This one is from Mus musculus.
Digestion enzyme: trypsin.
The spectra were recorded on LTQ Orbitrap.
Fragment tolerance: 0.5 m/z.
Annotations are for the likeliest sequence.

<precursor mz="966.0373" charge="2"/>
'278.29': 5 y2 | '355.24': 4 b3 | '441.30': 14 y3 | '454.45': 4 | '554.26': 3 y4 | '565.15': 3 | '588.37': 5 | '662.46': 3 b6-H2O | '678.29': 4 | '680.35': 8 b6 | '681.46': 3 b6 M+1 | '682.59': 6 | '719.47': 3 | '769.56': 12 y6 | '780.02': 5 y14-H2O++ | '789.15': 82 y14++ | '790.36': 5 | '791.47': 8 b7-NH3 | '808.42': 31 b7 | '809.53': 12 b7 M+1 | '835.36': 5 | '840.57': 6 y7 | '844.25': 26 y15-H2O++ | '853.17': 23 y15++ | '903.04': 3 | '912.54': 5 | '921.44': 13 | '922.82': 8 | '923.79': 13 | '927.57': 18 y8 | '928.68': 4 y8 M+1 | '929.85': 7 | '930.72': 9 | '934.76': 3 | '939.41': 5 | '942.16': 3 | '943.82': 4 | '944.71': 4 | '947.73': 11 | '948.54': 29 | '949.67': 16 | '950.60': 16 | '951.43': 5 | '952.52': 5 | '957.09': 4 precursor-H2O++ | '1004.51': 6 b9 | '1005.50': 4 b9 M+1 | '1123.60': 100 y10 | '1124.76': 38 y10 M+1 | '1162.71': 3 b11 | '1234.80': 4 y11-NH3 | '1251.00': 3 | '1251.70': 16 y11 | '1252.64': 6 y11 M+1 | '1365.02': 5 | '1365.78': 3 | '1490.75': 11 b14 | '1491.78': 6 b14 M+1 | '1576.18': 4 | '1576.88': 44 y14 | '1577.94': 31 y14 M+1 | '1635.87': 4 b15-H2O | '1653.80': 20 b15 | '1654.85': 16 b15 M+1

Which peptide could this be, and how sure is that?
LLQPDLQPVSASQLYPR(+6)
ID confidence: 0.99

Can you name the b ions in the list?
b3, b6, b7, b9, b11, b14 and b15.